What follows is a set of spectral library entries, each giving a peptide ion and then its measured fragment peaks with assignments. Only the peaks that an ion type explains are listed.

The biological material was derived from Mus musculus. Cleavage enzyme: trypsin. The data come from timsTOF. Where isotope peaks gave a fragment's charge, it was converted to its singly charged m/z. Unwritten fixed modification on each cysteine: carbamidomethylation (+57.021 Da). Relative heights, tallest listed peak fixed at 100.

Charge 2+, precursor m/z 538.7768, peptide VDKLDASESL
    84.045 <13> <imm. E-H2O>
    84.081 <24> <imm. K-NH3>
    86.097 <100> <imm. L/I>
    102.055 <20> <imm. E>
    132.102 <49> <y1+>
    159.077 <4> <internal AS>
    187.107 <12> <a2+>
    199.071 <6> <internal SE-H2O>
    201.123 <23> <y2-H2O+>
    215.103 <5> <b2+>
    217.083 <7> <internal SE>
    219.134 <55> <y2+>
    229.118 <9> <internal LD>
    244.129 <5> <internal DK>
    456.281 <6> <b4+>
    571.304 <4> <b5+>
    642.347 <7> <b6+>
    729.377 <5> <b7+>
    858.419 <7> <b8+>
Assignment confidence: confident

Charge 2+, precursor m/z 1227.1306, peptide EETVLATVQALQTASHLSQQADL
    201.123 <29> <internal TV>
    259.091 <27> <b2+>
    342.129 <64> <b3-H2O+>
    360.140 <45> <b3+>
    428.212 <24> <y4-H2O+>
    441.198 <100> <b4-H2O+>
    459.208 <31> <b4+>
    554.284 <44> <b5-H2O+>
    572.291 <26> <b5+>
    625.317 <48> <b6-H2O+>
    726.364 <58> <b7-H2O+>
    825.434 <48> <b8-H2O+>
    911.446 <31> <y8+>
    998.486 <22> <y9+>
    1024.526 <20> <b10-H2O+>
    1069.526 <24> <y10+>
    1170.579 <31> <y11+>
    1280.633 <18> <y12-H2O+>
    1281.609 <33> <y12-NH3+>
    1411.720 <49> <y13+>
    1482.746 <61> <y14+>
    1593.795 <70> <y15-NH3+>
    1610.800 <41> <y15+>
    1709.865 <21> <y16+>
    1792.931 <19> <b17+>
    1810.939 <69> <y17+>
    1881.983 <31> <y18+>
Assignment confidence: confident